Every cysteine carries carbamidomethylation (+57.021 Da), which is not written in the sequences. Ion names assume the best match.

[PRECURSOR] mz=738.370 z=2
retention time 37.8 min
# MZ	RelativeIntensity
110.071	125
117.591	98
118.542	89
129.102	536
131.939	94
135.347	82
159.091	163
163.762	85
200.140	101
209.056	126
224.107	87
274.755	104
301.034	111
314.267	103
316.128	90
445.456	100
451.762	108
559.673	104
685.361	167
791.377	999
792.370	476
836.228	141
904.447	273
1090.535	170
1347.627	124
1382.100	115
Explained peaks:
791.377: y7
904.447: y8
1090.535: y9
1347.627: y12
200.140: b2
685.361: b6
316.128: int EW
159.091: Imm-W
Suggested sequence: KAGEWIPNQYGGR
ID confidence: 90%
Mods: none | Chemical formula: C66H98N20O19 | Species: Nitrospira moscoviensis | Stretches of unproven order: G3-E4, P7-R13

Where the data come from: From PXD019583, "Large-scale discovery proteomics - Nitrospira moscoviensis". In terms of species, the sample is from Nitrospira moscoviensis. Sample conditions: run type: fraction series; strain: M-1; genome: NZ_CP011801.1; material: cells; medium: NOB mineral salts medium with nitrite; setting: membrane bioreactor, steady state; extract: soluble protein fraction, high pH reversed-phase fractionated; fraction: high pH fraction 8. Peptides were generated by digestion with trypsin. Instrument for these spectra: Q Exactive.